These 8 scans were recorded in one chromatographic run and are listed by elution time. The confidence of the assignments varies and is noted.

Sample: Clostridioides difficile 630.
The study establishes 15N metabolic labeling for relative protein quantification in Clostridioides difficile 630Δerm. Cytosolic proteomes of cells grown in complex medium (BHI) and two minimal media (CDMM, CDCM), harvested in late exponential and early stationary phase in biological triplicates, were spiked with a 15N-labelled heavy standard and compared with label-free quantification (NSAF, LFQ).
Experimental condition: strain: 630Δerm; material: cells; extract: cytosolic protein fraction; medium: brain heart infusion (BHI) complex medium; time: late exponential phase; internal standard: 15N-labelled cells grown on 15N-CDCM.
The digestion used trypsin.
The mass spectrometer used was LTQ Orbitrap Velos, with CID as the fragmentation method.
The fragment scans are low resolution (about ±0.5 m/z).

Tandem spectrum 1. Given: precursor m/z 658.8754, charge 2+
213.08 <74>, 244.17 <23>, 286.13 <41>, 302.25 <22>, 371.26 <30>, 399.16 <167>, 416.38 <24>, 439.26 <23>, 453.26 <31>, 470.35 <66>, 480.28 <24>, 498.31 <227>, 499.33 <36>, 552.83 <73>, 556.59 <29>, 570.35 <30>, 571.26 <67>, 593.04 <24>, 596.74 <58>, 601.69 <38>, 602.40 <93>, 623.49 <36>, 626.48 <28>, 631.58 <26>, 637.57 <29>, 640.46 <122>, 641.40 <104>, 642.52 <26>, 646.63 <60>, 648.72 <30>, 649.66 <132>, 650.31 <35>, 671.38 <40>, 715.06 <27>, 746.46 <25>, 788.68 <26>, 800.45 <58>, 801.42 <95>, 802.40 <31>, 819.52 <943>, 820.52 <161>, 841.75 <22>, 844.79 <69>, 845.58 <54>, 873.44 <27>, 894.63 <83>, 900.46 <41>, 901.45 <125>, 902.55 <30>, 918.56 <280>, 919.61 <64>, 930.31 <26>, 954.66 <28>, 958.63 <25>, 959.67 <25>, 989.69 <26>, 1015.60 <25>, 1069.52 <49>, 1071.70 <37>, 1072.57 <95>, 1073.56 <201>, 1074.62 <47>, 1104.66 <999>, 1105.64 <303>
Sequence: LVN(+0.98)AVPVFIDTK
ID confidence: 99%
Formula: C62H101N13O18
Theoretical neutral mass: 1315.7388 Da
Precursor error: -1.9 ppm
Fragment matches: 1104.66: y10, 819.52: y7, 1105.64: y10 isotope, 918.56: y8, 498.31: b5, 399.16: b4, 820.52: y7 isotope, 649.66: prec-H2O(2+), 901.45: y8-NH3, 801.42: y7-H2O, 602.40: y11(2+), 552.83: y10(2+), 470.35: a5, 919.61: y8 isotope, 1069.52: b10, 900.46: y8-H2O, 499.33: b5 isotope, 623.49: y5, 371.26: a4, 902.55: y8-NH3 isotope, 954.66: b9, 989.69: y9, 480.28: b5-H2O

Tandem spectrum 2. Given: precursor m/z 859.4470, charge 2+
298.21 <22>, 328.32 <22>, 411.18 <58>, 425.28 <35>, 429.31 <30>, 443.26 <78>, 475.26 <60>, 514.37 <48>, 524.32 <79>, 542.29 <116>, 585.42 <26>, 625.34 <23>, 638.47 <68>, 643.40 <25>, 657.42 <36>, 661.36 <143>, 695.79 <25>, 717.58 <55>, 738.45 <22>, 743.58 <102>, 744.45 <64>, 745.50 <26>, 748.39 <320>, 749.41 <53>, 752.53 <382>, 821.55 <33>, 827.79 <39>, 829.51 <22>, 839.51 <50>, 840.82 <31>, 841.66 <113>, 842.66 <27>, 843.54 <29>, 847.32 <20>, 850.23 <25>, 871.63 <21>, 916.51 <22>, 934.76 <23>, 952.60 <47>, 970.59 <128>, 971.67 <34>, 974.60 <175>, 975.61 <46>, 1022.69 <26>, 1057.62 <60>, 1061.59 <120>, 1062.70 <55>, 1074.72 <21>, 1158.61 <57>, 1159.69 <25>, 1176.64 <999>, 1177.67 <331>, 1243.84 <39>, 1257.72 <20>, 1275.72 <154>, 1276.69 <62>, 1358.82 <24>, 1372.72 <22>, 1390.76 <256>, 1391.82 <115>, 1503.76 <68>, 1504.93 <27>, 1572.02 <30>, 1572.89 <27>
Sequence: TLIDVN(+0.98)SLLSGEDNVK
ID confidence: 99%
Formula: C73H124N18O29
Theoretical neutral mass: 1716.8782 Da
Precursor error: +0.7 ppm
Fragment matches: 1176.64: y11, 752.53: y14(2+), 1177.67: y11 isotope, 748.39: y7, 1390.76: y13, 974.60: y9, 1275.72: y12, 661.36: y6, 970.59: b9, 1061.59: y10, 542.29: b5, 1391.82: y13 isotope, 743.58: y14-H2O(2+), 524.32: b5-H2O, 443.26: b4, 638.47: y12(2+), 1503.76: y14, 744.45: b7, 1276.69: y12 isotope, 1057.62: b10, 475.26: y4, 1158.61: y11-H2O, 1062.70: y10 isotope, 749.41: y7 isotope, 839.51: b8-H2O, 514.37: a5, 952.60: b9-H2O, 975.61: y9 isotope, 657.42: b6, 425.28: b4-H2O, 971.67: b9 isotope, 843.54: y8-H2O, 1504.93: y14 isotope, 745.50: b7 isotope, 643.40: y6-H2O, 1159.69: y11-H2O isotope, 1358.82: b13, 829.51: a8, 328.32: b3, 1372.72: y13-H2O, 1257.72: y12-H2O

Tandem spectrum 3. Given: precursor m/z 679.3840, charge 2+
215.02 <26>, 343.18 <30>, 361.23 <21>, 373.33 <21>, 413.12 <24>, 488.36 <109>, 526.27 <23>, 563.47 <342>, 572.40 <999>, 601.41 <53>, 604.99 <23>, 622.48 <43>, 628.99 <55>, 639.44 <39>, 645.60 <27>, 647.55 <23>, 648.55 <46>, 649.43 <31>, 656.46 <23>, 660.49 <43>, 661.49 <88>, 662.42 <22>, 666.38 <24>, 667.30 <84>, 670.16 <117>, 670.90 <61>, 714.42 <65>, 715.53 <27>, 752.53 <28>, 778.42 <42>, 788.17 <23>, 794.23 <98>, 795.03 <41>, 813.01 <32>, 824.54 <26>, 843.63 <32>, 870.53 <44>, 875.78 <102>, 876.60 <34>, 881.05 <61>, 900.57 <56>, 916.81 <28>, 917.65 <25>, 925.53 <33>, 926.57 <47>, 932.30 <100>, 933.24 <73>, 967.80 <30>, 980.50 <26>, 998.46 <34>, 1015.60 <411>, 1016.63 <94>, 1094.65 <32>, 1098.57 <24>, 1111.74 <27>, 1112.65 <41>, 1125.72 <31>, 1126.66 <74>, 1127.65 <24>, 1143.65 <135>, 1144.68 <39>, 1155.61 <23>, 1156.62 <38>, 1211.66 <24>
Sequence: TLQN(+0.98)GELIDIIK
ID confidence: 99%
Formula: C60H104N14O21
Theoretical neutral mass: 1356.7500 Da
Precursor error: +2.5 ppm
Fragment matches: 572.40: y10(2+), 1015.60: y9, 563.47: y10-H2O(2+), 1143.65: y10, 670.16: prec-H2O(2+), 488.36: y4, 1016.63: y9 isotope, 1126.66: y10-NH3, 714.42: y6, 900.57: y8, 601.41: y5, 870.53: b8, 1144.68: y10 isotope, 843.63: y7, 1125.72: y10-H2O, 343.18: b3, 715.53: y6 isotope, 1127.65: y10-NH3 isotope, 1211.66: b11, 1098.57: b10, 373.33: y3

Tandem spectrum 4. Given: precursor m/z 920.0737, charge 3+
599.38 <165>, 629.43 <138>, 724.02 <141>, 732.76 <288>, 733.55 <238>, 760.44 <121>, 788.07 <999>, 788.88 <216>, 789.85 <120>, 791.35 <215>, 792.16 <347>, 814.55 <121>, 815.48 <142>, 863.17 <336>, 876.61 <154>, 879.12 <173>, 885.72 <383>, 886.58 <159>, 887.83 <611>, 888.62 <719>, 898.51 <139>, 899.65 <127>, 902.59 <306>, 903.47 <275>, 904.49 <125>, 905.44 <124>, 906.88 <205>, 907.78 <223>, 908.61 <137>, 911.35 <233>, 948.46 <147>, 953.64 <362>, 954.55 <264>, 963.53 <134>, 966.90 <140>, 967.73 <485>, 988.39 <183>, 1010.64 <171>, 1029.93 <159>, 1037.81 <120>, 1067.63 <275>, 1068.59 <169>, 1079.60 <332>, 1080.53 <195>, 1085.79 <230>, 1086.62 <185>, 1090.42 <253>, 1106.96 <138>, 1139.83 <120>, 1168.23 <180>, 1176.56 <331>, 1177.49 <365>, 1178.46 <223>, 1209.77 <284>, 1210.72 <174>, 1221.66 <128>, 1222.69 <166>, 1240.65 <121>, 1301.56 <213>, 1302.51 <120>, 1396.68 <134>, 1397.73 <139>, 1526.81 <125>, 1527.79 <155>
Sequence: TSEMMGGMYGMPFQAAN(+0.98)PGVLYYNK
ID confidence: 70%
Competing matches: TSEMMGGMYGMPFQ(+0.98)AANPGVLYYNK, probability 5%
Localization is not certain.
Fragment matches (best match): 967.73: y17(2+), 885.72: y16(2+), 953.64: y8, 792.16: y14(2+), 1176.56: b11, 954.55: y8 isotope, 1090.42: y20(2+), 988.39: b9, 1168.23: b22(2+), 1029.93: b20(2+), 1240.65: b23-H2O(2+)

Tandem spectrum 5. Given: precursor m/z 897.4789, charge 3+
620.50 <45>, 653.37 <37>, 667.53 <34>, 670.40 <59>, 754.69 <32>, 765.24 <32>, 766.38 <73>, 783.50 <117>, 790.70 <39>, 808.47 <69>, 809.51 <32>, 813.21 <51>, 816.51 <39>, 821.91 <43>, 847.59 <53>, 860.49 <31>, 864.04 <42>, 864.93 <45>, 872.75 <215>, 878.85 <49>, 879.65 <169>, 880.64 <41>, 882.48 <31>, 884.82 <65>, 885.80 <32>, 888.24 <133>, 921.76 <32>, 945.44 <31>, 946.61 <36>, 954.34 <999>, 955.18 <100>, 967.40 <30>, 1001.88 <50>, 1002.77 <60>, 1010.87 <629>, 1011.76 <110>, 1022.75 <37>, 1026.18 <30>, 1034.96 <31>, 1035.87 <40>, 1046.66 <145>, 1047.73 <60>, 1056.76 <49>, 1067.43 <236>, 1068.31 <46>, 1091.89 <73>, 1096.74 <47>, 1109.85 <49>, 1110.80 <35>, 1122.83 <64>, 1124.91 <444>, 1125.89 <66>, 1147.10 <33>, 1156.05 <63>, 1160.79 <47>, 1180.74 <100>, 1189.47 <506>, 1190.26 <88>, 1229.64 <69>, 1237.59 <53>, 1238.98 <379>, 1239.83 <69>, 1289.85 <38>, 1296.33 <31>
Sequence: VNVEDLIYPLFVVEGENIKEEIK isolated at M+1
ID confidence: 90%
Formula: C124H197N27O39
Theoretical neutral mass: 2688.4262 Da
Fragment matches: 954.34: y16(2+), 1010.87: y17(2+), 1189.47: y20(2+), 1124.91: y19(2+), 1238.98: y21(2+), 1067.43: y18(2+), 872.75: y15(2+), 783.50: b7, 670.40: b6, 946.61: b8

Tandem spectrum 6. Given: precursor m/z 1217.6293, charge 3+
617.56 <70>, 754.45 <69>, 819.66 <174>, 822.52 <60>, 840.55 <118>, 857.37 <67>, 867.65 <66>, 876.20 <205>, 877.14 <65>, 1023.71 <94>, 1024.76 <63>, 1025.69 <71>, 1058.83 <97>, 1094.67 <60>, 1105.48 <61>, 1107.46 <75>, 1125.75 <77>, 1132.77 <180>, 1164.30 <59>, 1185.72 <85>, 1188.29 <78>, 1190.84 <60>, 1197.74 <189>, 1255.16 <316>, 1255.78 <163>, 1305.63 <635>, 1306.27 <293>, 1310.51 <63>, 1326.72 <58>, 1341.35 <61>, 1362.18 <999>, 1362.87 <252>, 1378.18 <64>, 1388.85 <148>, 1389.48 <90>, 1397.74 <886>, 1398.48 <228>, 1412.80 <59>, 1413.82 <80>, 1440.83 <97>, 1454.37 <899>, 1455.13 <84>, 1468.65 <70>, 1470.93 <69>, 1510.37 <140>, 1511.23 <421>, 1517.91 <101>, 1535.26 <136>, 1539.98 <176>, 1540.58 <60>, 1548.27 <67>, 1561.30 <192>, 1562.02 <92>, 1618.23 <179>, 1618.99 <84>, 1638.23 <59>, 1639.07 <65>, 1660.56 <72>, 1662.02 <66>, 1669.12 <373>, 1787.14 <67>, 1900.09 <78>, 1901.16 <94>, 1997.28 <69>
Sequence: NSITNTLLALTDEGDEVLLPKPYWVSYPEMIK isolated at M+1
ID confidence: 80%
Competing matches: NSITN(+0.98)TLLALTDEGDEVLLPKPYWVSYPEMIK, probability 5%
The 1 Da shift has two readings: isotope or deamidation.
Fragment matches (best match): 1362.18: y23(2+), 1305.63: y22(2+), 876.20: y14(2+), 1561.30: y27(2+), 1132.77: y19(2+), 1618.23: y28(2+), 819.66: y13(2+), 1510.37: y26(2+), 840.55: b8-NH3, 1023.71: b10-H2O, 1901.16: b18 isotope, 1900.09: b18, 1188.29: y20-H2O(2+), 1125.75: b11-NH3, 617.56: y5, 857.37: b8, 1024.76: b10-H2O isotope, 1412.80: y11

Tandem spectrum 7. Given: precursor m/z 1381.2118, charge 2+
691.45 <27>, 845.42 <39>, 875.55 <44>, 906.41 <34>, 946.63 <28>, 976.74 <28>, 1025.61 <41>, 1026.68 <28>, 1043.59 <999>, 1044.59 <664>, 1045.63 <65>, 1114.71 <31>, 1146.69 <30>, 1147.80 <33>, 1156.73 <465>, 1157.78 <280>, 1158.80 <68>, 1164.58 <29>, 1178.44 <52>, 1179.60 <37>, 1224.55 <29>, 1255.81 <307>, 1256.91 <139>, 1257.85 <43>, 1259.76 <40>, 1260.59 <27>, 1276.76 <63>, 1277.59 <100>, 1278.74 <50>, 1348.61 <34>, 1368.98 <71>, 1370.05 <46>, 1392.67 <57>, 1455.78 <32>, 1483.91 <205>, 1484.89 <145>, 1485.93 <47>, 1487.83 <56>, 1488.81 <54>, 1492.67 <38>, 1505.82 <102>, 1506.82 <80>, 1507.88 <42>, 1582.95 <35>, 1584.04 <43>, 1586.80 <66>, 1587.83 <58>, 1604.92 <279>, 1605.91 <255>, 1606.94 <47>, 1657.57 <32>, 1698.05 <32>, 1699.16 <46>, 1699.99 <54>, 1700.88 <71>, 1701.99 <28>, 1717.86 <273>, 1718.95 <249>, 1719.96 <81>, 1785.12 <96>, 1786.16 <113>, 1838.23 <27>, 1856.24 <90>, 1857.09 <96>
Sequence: ISLEEFWASDVDIVIPAALENSITK isolated at M+1
ID confidence: 65%
Fragment matches: 1043.59: y10, 1044.59: y10 isotope, 1156.73: y11, 1255.81: y12, 1157.78: y11 isotope, 1604.92: b14, 1717.86: b15, 1605.91: b14 isotope, 1718.95: b15 isotope, 1483.91: y14, 1484.89: y14 isotope, 1256.91: y12 isotope, 1786.16: y17 isotope, 1505.82: b13, 1277.59: b11, 1857.09: y18 isotope, 1785.12: y17, 1856.24: y18, 1506.82: b13 isotope, 1368.98: y13, 1586.80: b14-H2O, 1587.83: b14-H2O isotope, 1392.67: b12, 1487.83: b13-H2O, 1488.81: b13-H2O isotope, 1699.99: b15-H2O, 1178.44: b10, 1278.74: b11 isotope, 1370.05: y13 isotope, 875.55: y8, 1584.04: y15 isotope, 1025.61: y10-H2O, 1259.76: b11-H2O, 1179.60: b10 isotope, 1582.95: y15, 1698.05: y16, 946.63: y9, 976.74: b8, 1260.59: b11-H2O isotope

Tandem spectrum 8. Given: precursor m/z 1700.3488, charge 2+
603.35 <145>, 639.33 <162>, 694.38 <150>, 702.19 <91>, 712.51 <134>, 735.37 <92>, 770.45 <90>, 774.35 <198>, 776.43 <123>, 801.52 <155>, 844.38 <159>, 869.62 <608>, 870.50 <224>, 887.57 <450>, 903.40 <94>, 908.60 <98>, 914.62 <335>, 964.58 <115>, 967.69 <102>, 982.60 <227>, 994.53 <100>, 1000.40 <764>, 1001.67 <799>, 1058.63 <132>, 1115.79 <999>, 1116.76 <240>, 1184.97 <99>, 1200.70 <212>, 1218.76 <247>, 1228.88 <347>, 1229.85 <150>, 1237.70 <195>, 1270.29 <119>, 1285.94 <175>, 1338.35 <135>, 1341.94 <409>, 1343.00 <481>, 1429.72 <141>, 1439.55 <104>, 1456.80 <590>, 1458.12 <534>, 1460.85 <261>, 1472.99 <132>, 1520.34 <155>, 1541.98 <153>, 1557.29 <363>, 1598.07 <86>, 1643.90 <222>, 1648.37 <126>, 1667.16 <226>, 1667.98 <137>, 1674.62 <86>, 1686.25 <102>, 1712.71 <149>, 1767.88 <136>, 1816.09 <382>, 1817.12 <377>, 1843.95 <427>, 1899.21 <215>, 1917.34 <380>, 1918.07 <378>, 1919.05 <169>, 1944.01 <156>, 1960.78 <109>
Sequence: LPEGIEMVMPGDNVTMEVDLINSIVVEEGLR isolated at M+1
ID confidence: 75%
Competing matches: LPEGIEMVMPGDNVTMEVDLIN(+0.98)SIVVEEGLR, probability 10%; LPEGIEMVMPGDN(+0.98)VTMEVDLINSIVVEEGLR, probability 10%
The 1 Da shift has two readings: isotope or deamidation.
Fragment matches (best match): 1115.79: y10, 1001.67: y9, 869.62: b8, 1456.80: y13, 1843.95: b17, 1341.94: y12, 1816.09: y16, 1917.34: y17, 1817.12: y16 isotope, 1228.88: y11, 914.62: y8, 1116.76: y10 isotope, 982.60: b9-H2O, 870.50: b8 isotope, 1899.21: y17-H2O, 639.33: b6, 801.52: y7, 1229.85: y11 isotope, 603.35: y5, 908.60: y16(2+), 770.45: b7